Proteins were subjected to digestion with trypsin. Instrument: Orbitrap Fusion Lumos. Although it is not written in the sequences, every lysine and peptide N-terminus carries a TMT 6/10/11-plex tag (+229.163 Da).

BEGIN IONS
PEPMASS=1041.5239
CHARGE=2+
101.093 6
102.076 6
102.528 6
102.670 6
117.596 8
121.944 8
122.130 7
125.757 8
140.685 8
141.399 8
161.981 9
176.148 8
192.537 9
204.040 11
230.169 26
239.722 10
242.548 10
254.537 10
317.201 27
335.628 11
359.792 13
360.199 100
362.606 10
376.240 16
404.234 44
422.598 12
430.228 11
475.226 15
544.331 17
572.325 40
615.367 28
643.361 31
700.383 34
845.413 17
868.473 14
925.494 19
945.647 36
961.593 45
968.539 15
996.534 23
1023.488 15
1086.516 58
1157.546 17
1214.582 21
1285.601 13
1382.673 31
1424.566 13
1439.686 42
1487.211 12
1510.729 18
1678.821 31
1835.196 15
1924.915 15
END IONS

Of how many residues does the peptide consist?
Length: 22 residues.

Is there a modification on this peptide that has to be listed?
No reportable modification.

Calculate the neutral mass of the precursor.
Subtract 1.00728 from the m/z and multiply the result by 2: 2081.033 Da.

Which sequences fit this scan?
#1 SSPAAGPAGAPGSAVAEDAGGR	high

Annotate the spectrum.
230.169 cleaved tag
317.201 b1
360.199 y4
376.240 a2
404.234 b2
475.226 y5
544.331 a4
572.325 b4
615.367 a5
643.361 b5
700.383 b6
845.413 y9
868.473 b8
925.494 b9
968.539 a10
996.534 b10
1086.516 y12
1157.546 y13
1214.582 y14
1285.601 y15
1382.673 y16
1439.686 y17
1510.729 y18
1678.821 y20

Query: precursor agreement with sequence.
That is an error of -0.4 ppm, since the calculated m/z is 1041.5243.

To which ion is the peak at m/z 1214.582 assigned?
m/z 1214.582 is y14: the last 14 residues (GAPGSAVAEDAGGR), charge 1+.